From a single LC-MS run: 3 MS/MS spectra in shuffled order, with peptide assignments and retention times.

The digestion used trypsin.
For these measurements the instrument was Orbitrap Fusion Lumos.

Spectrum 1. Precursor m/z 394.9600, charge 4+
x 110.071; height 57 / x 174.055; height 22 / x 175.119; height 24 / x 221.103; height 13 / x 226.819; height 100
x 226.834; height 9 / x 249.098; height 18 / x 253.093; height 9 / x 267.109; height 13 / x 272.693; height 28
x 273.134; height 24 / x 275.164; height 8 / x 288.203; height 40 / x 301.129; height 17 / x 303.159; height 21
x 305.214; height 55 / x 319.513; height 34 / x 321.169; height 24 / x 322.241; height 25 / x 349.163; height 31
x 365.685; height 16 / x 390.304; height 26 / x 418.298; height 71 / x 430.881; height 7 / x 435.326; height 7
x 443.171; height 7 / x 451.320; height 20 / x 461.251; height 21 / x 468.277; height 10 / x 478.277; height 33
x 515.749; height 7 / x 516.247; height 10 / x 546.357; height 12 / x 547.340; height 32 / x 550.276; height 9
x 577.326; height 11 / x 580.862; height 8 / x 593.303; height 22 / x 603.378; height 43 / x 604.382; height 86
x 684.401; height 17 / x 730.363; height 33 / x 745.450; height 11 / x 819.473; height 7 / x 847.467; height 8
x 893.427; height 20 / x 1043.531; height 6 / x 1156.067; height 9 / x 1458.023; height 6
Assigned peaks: y1 +R (175.119), y2 +L (288.203), y3 +W[Trp->Kynurenin] (478.277), y4 +D (593.303), y5 +H (730.363), y5++ (365.685), y6 +Y (893.427), y7++ +H (515.749), b1 +[TMTpro]-I (418.298), b2 +E (547.340), b3 +H (684.401), b4 +Y (847.467), b6++ +HD (550.276), y3-NH3 (461.251), a1 (390.304), a4 (819.473), immonium H (110.071), cleaved tag (305.214)
Possible sequences:
  [TMTpro]-IEHYHDW[Trp->Kynurenin]LR (0.90)
RT: 51.9 min

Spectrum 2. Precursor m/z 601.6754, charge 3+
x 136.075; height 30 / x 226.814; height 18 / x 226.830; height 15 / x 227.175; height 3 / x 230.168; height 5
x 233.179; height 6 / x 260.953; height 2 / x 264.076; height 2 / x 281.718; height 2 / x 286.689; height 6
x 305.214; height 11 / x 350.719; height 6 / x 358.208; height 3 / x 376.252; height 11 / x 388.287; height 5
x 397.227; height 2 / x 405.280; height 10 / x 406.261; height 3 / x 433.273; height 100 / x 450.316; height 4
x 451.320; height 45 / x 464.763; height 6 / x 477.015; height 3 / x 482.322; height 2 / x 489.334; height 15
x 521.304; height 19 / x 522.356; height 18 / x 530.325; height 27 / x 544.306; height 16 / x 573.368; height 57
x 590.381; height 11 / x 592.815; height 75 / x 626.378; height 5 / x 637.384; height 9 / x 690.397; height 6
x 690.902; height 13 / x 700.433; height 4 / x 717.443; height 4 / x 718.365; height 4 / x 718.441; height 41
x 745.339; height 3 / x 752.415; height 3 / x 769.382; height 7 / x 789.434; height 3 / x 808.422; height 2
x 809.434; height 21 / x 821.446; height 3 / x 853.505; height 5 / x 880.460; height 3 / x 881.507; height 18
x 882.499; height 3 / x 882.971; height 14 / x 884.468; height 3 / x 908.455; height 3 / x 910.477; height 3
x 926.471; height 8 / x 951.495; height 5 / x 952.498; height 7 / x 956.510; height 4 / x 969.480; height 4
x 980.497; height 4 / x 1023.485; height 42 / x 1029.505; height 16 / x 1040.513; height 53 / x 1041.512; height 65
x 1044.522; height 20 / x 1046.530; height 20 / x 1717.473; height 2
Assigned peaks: y1 +K[TMTpro] (451.320), y2 +A (522.356), y3 +N[Deamidated] (637.384), y4 +D (752.415), y5 +G (809.434), b1 +[TMTpro]-A (376.252), b2 +I (489.334), b3 +T (590.381), b4 +Q (718.441), b5 +Y (881.507), b4-H2O (700.433), a5 (853.505), immonium Y (136.075), cleaved tag (305.214)
Possible sequences:
  [TMTpro]-AITQYIGDN[Deamidated]AK[TMTpro] (0.99)
RT: 65.3 min

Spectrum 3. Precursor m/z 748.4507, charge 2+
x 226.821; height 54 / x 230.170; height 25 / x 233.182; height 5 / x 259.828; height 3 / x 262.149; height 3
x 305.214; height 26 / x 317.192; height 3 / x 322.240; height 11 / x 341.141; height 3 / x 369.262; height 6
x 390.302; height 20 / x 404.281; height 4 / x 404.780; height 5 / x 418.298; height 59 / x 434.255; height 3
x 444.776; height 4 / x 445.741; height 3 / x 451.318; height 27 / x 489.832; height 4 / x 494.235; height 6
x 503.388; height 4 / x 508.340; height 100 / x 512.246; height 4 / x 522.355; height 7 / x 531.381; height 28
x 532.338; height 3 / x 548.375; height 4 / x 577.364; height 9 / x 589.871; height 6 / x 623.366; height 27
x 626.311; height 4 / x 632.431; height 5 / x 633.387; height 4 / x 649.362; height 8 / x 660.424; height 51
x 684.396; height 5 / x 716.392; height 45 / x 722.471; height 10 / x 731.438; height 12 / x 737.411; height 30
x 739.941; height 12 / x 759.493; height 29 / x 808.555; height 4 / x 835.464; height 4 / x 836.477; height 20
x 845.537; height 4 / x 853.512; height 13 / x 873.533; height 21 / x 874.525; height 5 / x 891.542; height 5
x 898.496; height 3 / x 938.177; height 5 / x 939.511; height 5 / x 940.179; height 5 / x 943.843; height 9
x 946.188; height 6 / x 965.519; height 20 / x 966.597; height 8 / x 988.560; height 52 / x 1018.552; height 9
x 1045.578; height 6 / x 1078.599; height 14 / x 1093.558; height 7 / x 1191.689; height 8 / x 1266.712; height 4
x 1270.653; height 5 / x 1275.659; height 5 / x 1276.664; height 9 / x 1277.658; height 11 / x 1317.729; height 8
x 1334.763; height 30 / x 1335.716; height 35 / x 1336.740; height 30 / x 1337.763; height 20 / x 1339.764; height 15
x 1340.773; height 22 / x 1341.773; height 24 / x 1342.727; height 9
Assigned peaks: y1 +K[TMTpro] (451.318), y2 +G (508.340), y3 +N[Deamidated] (623.366), y4 +N (737.411), y5 +V (836.477), y6 +E (965.519), y7 +I (1078.599), b1 +[TMTpro]-L (418.298), b2 +I (531.381), b3 +E (660.424), b4 +V (759.493), b5 +N (873.533), b6 +N[Deamidated] (988.560), b7 +G (1045.578), a1 (390.302), a2 (503.388), a3 (632.431), a5 (845.537), prec-NH3++ (739.941), cleaved tag (305.214)
Possible sequences:
  [TMTpro]-LIEVNN[Deamidated]GK[TMTpro] (0.99)
RT: 61.2 min